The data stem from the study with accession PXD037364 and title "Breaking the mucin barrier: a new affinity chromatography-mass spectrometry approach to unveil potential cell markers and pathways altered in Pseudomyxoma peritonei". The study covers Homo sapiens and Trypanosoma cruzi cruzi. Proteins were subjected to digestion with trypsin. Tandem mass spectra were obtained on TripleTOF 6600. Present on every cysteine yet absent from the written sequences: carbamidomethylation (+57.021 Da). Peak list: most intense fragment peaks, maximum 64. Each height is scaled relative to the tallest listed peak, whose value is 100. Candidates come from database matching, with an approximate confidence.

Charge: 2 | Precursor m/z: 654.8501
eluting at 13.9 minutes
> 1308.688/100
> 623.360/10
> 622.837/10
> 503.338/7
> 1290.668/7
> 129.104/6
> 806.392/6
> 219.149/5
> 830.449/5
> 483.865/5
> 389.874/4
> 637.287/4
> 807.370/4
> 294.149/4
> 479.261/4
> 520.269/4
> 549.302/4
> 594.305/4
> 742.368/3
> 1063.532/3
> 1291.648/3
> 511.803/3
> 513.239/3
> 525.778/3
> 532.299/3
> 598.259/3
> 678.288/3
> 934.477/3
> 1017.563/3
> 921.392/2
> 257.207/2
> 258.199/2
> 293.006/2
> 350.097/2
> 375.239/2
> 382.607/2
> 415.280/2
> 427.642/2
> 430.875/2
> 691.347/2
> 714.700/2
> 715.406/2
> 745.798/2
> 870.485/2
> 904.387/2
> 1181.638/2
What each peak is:
- y2+ +M(+15.99)K, 294.149
- y4+ +GK, 479.261
- y8+, 934.477
- b3+ +FVK, 375.239
- b4+ +K, 503.338
- b6+ +PD, 715.406
- b7+ +D, 830.449
- y1-H2O+, 129.104
- a2+, 219.149
Hits:
  FVKKPDDGKM(+15.99)K, 90%
Chemical formula: C58H97N15O17S; Theoretical neutral mass: 1307.6908 Da; Matched intensity: 15%; Backbone bonds with an ion: 5 of 10; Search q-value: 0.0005; Source protein: Lactoylglutathione lyase (GLO1, Q04760); Residues: 149-159; Taxon: Homo sapiens